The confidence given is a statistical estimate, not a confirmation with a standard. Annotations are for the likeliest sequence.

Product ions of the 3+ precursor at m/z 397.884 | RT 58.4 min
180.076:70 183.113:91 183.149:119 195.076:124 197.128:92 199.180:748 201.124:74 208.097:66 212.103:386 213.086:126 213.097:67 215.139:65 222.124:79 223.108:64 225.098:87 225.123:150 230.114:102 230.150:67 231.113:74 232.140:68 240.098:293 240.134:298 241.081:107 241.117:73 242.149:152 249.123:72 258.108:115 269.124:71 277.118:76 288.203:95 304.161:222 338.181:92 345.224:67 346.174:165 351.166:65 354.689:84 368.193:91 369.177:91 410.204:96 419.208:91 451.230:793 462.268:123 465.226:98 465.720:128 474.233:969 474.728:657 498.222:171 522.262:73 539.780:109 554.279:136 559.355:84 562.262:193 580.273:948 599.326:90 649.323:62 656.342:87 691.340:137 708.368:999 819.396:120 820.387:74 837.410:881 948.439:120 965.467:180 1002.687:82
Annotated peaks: {"y2 +ER": 304.161, "y3 +F": 451.230, "y4 +E": 580.273, "y5 +K": 708.368, "y5++": 354.689, "y6 +E": 837.410, "y6++": 419.208, "y7 +Q": 965.467, "y8++ +I": 539.780, "y4-H2O": 562.262, "y5-NH3": 691.340, "y5-NH3++": 346.174, "y6-H2O": 819.396, "y6-NH3": 820.387, "y6-H2O++": 410.204, "y7-NH3": 948.439, "y7-H2O++": 474.233, "y7-NH3++": 474.728, "a2": 199.180, "int(QE-CO)": 230.114, "int(QE-H2O)": 240.098, "int(IQ)": 242.149, "int(EF-CO)": 249.123, "int(QE)": 258.108, "int(EF)": 277.118}
Putative peptide: IIQEKEFER
P(correct): 99%
Chemical formula: C53H86N14O17; Matched intensity: 67%; Bonds covered: 7 of 8; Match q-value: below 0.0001; Protein match: Nitrogen fixation specific regulatory protein nifA (nifA, Q8KC95); Taxon: Chlorobaculum tepidum; Observed mass: 1190.630 Da

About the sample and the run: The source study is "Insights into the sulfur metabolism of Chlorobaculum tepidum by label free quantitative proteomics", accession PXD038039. Biological source: Chlorobaculum tepidum TLS. Recorded for this sample: material: whole cell lysate; time: 40 hours post incubation. The enzyme used for digestion was trypsin. The method of fragmentation was HCD.